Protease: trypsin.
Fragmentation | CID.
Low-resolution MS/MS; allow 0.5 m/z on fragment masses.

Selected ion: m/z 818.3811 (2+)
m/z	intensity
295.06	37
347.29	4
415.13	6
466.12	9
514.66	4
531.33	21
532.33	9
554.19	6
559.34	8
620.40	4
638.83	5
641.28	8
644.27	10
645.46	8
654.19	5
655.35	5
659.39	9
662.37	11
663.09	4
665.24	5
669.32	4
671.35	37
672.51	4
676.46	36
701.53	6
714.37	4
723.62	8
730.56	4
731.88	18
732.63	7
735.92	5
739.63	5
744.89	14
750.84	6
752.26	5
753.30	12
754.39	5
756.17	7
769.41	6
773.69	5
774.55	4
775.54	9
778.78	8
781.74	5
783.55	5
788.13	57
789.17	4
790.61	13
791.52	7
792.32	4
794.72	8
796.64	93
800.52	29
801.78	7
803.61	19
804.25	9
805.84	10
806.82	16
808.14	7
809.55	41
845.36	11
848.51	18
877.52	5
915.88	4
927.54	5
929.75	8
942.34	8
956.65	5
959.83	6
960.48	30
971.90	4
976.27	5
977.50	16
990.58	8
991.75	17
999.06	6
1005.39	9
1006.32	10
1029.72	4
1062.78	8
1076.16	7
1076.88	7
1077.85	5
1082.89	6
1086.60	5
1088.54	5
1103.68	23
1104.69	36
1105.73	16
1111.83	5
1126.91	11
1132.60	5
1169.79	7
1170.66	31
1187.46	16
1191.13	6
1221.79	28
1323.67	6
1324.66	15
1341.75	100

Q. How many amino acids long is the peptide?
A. A total of 14 residues.

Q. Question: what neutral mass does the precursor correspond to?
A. 1634.748 Da, found by subtracting 1.00728 from the m/z and multiplying the difference by 2.

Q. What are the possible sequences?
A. VADEPFEGDPLK[Carbamyl]FE
Confidence in the match: high, 90%
Other contenders: none found

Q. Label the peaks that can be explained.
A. b_12 (1341.75), prec-H2O^2 (809.55), b_12^2 (671.35), y_2 (295.06), y_5 (676.46), b_11 (1170.66), b_9 (960.48), y_10 (1221.79), y_7 (848.51), y_8 (977.50), b_12-NH3 (1324.66), b_13^2 (744.89), b_8 (845.36), b_6 (659.39), b_6-H2O (641.28), y_6 (791.52), b_12-H2O (1323.67), y_6 isotope (792.32)

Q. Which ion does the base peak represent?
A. You are looking at b_12 at m/z 1341.75, which corresponds to the first 12 residues (VADEPFEGDPLK), charge 1+.

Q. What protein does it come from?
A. Ferredoxin (fer, P50727), residues 69 to 82.

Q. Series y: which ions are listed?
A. y2, y5, y6, y7, y8 and y10.

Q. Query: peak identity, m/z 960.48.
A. m/z 960.48 is assigned as b_9, that is, the first 9 residues (VADEPFEGD), charge 1+.